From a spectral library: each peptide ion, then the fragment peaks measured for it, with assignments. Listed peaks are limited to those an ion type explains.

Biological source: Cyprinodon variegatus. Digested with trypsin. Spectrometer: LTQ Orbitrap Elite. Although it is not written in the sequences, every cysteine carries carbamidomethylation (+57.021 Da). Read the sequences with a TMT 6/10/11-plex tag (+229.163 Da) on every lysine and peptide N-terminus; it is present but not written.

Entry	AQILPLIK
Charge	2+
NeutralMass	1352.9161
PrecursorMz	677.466
230.1702(841) <whole tag> | 273.2125(147) <a(1)+> | 301.2074(252) <b(1)+> | 324.2279(76) <int(ILP)> | 376.2753(348) <y(1)+> | 401.2715(156) <a(2)+> | 429.2658(1000) <b(2)+> | 489.3592(151) <y(2)+> | 514.3552(309) <a(3)+> | 542.3491(570) <b(3)+> |
602.4425(101) <y(3)+> | 627.4406(90) <a(4)+> | 655.4330(491) <b(4)+> | 699.4966(728) <y(4)+> | 812.5795(193) <y(5)+> | 865.5718(125) <b(6)+> | 925.6605(26) <y(6)+> | 1353.9238(302) <precursor+>
Match probability: 99%

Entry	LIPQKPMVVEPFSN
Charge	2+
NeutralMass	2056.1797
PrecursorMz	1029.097
120.0811(122) <imm F> | 133.0611(57) <y(1)+> | 220.0935(87) <y(2)+> | 230.1703(1000) <whole tag> | 315.2600(371) <a(1)+> | 328.1705(60) <int(PMV)> | 332.1617(74) <int(PFS)> | 343.2548(938) <b(1)+> | 367.1627(58) <y(3)+> | 428.3441(102) <a(2)+> |
456.3384(540) <b(2)+> | 464.2142(74) <y(4)+> | 583.3772(195) <int(PQK)> | 681.4493(65) <b(4)+> | 811.4709(196) <int(PQKPM)> | 910.5361(112) <int(PQKPMV)> | 1038.7075(331) <b(5)+> | 1238.8032(254) <a(7)+> | 1266.8005(520) <b(7)+> | 1337.8748(198) <a(8)+> |
1365.8728(202) <b(8)+>
Match probability: 99%

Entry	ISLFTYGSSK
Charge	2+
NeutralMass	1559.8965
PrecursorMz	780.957
120.0806(46) <imm F> | 230.1700(1000) <whole tag> | 315.2592(229) <a(1)+> | 343.2538(211) <b(1)+> | 376.2764(125) <y(1)+> | 402.2917(47) <a(2)+> | 430.2866(322) <b(2)+> | 463.3091(76) <y(2)+> | 515.3760(168) <a(3)+> | 543.3702(206) <b(3)+> |
550.3388(73) <y(3)+> | 607.3617(141) <y(4)+> | 662.4413(63) <a(4)+> | 690.4382(181) <b(4)+> | 770.4245(123) <y(5)+> | 773.4712(33) <b(5)-H2O+> | 791.4880(208) <b(5)+> | 871.4731(182) <y(6)+> | 1011.5642(53) <b(7)+> | 1018.5374(96) <y(7)+> |
1218.6461(46) <y(9)+> | 1560.9001(205) <precursor+>
Match probability: 99%

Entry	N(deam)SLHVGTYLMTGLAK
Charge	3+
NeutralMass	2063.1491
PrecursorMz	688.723
110.0706(505) <imm H> | 136.0757(158) <imm Y> | 230.1700(1000) <whole tag> | 341.6895(553) <b(4)++> | 345.1971(170) <b(1)+> | 376.2759(427) <y(1)+> | 391.2231(111) <b(5)++> | 416.2485(89) <y(6)-H2O++> | 447.3130(202) <y(2)+> | 517.3168(97) <a(3)+> |
545.3127(663) <b(3)+> | 617.4177(127) <y(4)+> | 682.3694(179) <b(4)+> | 718.4631(209) <y(5)+> | 781.4344(75) <b(5)+> | 921.4950(497) <b(7)-H2O+>
Match probability: 99%